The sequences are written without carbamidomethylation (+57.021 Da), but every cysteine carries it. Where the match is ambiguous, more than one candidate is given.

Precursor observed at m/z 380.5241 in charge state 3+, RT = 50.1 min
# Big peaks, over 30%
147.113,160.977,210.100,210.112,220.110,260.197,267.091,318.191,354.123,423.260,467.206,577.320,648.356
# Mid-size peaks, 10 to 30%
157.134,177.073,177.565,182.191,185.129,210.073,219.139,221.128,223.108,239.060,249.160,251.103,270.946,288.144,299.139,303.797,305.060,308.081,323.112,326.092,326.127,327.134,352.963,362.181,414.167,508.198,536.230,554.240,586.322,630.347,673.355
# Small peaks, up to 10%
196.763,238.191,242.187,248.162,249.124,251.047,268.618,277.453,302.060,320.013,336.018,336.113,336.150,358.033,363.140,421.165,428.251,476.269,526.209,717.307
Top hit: M(+15.99)HS(-18.01)LSYYLK
Confidence: 0.50
Precursor neutral mass: 1138.550 Da
Assignments: y1 147.113; y2 260.197; y3 423.260; y4 586.322; y5 673.355; b3 354.123; b3++ 177.565; b4 467.206; b5 554.240; b6 717.307; y2-H2O 242.187; b2-H2O 267.091; b3-H2O 336.113; b5-H2O 536.230; b5-H2O++ 268.618; a3 326.127; int(SYY) 414.167

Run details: Material from Mus musculus was analysed. Sample details: material: cerebrospinal fluid. Protease used: trypsin. The peptide ions were fragmented by HCD; the mass spectrometer was Q Exactive HF.